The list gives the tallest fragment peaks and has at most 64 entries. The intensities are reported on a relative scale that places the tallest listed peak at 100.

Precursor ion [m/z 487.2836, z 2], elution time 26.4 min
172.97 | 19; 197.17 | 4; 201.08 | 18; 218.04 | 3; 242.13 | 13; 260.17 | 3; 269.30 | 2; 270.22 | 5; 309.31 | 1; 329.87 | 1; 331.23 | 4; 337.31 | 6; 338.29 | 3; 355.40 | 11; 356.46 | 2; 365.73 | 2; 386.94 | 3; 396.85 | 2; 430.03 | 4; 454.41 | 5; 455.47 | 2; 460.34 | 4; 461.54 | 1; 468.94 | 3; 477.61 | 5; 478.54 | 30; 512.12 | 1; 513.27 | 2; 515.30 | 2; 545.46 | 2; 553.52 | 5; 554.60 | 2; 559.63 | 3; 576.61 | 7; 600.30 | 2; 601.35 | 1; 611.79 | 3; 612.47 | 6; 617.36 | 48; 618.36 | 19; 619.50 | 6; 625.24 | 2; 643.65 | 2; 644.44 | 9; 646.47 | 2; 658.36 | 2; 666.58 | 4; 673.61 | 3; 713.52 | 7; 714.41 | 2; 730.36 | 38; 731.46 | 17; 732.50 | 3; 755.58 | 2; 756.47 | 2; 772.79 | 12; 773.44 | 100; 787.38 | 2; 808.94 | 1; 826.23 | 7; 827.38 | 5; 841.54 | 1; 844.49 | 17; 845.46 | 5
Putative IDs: {"TVEEALLAK": "very strong"}
Elemental formula: C43H76N10O15 | Theoretical neutral mass: 972.5492 Da | Precursor error: +3.6 ppm | Intensity explained: 37% | Bonds covered: 5 of 8 | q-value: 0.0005 | Protein's organism: Anaerotignum neopropionicum | Order not shown by the fragments: T1-V2, A5-L6, A8-K9
Identified fragments:
172.97 | 19 a2; 197.17 | 4 unknown; 201.08 | 18 b2; 218.04 | 3 y2; 242.13 | 13 unknown; 260.17 | 3 unknown; 269.30 | 2 unknown; 270.22 | 5 unknown; 309.31 | 1 unknown; 329.87 | 1 unknown; 331.23 | 4 y3; 337.31 | 6 unknown; 338.29 | 3 unknown; 355.40 | 11 unknown; 356.46 | 2 unknown; 365.73 | 2 unknown; 386.94 | 3 unknown; 396.85 | 2 unknown; 430.03 | 4 unknown; 454.41 | 5 unknown; 455.47 | 2 unknown; 460.34 | 4 unknown; 461.54 | 1 unknown; 468.94 | 3 unknown; 477.61 | 5 unknown; 478.54 | 30 p-H2O^2; 512.12 | 1 unknown; 513.27 | 2 unknown; 515.30 | 2 y5; 545.46 | 2 unknown; 553.52 | 5 unknown; 554.60 | 2 unknown; 559.63 | 3 unknown; 576.61 | 7 unknown; 600.30 | 2 unknown; 601.35 | 1 unknown; 611.79 | 3 unknown; 612.47 | 6 unknown; 617.36 | 48 unknown; 618.36 | 19 unknown; 619.50 | 6 unknown; 625.24 | 2 b6-H2O; 643.65 | 2 unknown; 644.44 | 9 y6; 646.47 | 2 unknown; 658.36 | 2 unknown; 666.58 | 4 unknown; 673.61 | 3 unknown; 713.52 | 7 unknown; 714.41 | 2 unknown; 730.36 | 38 unknown; 731.46 | 17 unknown; 732.50 | 3 unknown; 755.58 | 2 unknown; 756.47 | 2 unknown; 772.79 | 12 unknown; 773.44 | 100 y7; 787.38 | 2 unknown; 808.94 | 1 unknown; 826.23 | 7 unknown; 827.38 | 5 unknown; 841.54 | 1 unknown; 844.49 | 17 unknown; 845.46 | 5 unknown

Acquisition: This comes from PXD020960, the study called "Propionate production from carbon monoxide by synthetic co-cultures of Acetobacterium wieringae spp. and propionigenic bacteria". The study's record names Acetobacterium wieringae and Anaerotignum neopropionicum DSM 3847. Conditions of this sample: strain: Acetobacterium wieringae strain JM + Anaerotignum neopropionicum DSM 3847; material: cell pellet; treatment: carbon monoxide with 20 mM acetate; medium: basal medium with 1 mM formate, 0.1 g/L yeast extract, 20 mM acetate, CO/N2/CO2 (50:30:20) headspace; time: day 15; extract: SDS lysate, in-gel trypsin digest; fraction: gel slice 3. Proteolysis was carried out with trypsin. The spectra come from LTQ Orbitrap, and fragmentation was by CID. Fragment tolerance: 0.5 m/z.